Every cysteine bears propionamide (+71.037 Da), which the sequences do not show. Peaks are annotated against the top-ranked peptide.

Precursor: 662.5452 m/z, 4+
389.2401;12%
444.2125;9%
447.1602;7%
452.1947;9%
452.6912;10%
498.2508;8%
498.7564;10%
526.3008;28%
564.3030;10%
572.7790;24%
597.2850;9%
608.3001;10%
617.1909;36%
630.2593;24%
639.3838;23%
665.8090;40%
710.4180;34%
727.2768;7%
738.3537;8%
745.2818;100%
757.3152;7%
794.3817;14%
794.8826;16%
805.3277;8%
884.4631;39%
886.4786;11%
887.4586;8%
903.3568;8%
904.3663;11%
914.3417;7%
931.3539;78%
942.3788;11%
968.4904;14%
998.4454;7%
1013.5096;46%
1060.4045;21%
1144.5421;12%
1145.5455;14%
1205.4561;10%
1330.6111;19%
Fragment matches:
- 389.2401: y3+ +LEK
- 526.3008: y4+ +H
- 639.3838: y5+ +L
- 710.4180: y6+ +A
- 884.4631: y7+ +C
- 1013.5096: y8+ +E
- 1144.5421: y9+ +M
- 572.7790: y9++
- 608.3001: y10++ +A
- 1330.6111: y11+ +N(+0.98)
- 665.8090: y11++
- 444.2125: y11+++
- 794.3817: y14++ +SGL
- 630.2593: b5+
- 745.2818: b6+ +D
- 931.3539: b7+ +W
- 1060.4045: b8+ +E
- 498.2508: y8-H2O++
- 727.2768: b6-H2O+
- 914.3417: b7-NH3+
- 617.1909: PDCDD internal
- 498.7564: y8-H2O++ M+1
- 794.8826: y14++ M+1
- 1145.5455: y9+ M+1
Candidate sequences:
1. KPDCDDWESGLN(+0.98)AMECALHLEK (0.99)
Calculated monoisotopic mass: 2646.1400 Da
Mass error: +4.4 ppm
Backbone bonds with an ion: 13 of 21
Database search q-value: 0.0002
Source protein: Ferritin heavy chain (FTH1, P02794)
Taxon: Homo sapiens
Observed mass: 2646.152 Da
Order taken from the database: K1-D5, S9-L11, L20-K22

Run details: Sample: Homo sapiens. Conditions of this sample: material: cerebral cortex; clinical group: Alzheimer disease; extract: sarkosyl-insoluble fraction. The proteins were cleaved with trypsin. The mass spectrometer used for acquisition was timsTOF Pro.